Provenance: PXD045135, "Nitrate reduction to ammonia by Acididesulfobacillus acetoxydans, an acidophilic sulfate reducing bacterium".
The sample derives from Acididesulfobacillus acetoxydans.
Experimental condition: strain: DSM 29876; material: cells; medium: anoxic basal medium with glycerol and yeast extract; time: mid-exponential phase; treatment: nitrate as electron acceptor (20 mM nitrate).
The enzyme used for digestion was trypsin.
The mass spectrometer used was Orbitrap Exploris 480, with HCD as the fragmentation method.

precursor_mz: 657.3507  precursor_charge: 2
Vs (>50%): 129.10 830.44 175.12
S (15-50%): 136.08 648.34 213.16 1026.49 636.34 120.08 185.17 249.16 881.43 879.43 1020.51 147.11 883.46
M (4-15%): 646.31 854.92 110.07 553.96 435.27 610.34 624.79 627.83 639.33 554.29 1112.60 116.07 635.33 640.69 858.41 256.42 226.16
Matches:
#1 YLRESTEFLR, probability 90%
Elemental formula: C59H92N16O18
Theoretical neutral mass: 1312.6776 Da
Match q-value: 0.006
From protein: Probable septum site-determining protein MinC (minC, A0A8S0WKK3)
Taxon: Acididesulfobacillus acetoxydans
Precursor neutral mass: 1312.687 Da
Order not fixed by the main ion series: Y1-R3, E4-E7
Peak labels: imm F 120.08 | imm Y 136.08 | y1 175.12 | a2 249.16 | y3 435.27 | prec-H2O²⁺ 648.34 | b7 879.43 | y7 881.43 | y8-NH3 1020.51 | b8 1026.49